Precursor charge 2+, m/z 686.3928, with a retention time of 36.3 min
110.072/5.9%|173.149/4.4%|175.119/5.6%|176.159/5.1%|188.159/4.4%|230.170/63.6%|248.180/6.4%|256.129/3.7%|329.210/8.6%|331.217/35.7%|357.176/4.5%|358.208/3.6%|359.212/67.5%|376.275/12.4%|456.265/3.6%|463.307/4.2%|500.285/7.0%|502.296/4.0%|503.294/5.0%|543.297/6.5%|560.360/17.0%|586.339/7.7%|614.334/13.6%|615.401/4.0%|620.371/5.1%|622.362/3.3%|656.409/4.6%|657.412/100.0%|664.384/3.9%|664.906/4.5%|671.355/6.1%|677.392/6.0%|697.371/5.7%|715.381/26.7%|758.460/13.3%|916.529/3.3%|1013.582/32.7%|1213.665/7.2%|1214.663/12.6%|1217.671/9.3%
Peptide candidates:
- (+229.16)-VQEEPSPK(+229.16) (strong, 85%)
- (+229.16)-VQEEPPSK(+229.16) (very weak, 5%)
Chemical formula: C55[13C]8H104N12[15N]2O19
Mass error: -7.3 ppm
Share of listed intensity explained: 45%
Measured neutral mass: 1370.771 Da
Residues the ladder does not order: V1-E3, S6-P7
Peak annotations (best match):
| m/z | ion |
|---|---|
| 230.170 | intact tag |
| 329.210 | y_4^2 |
| 376.275 | y_1 |
| 560.360 | y_3 |
| 586.339 | b_3 |
| 657.412 | y_4 |
| 677.392 | prec-H2O^2 |
| 697.371 | b_4-H2O |
| 715.381 | b_4 |

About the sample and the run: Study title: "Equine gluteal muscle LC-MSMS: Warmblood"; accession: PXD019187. Organism(s): Equus caballus. Recorded for this sample: strain: Warmblood; material: gluteus medius muscle; mixed groups: myofibrillar myopathy and control horses in one TMT10 set; extract: RIPA buffer protein extract, tryptic peptides. For digestion, trypsin was used. Instrument = Q Exactive HF.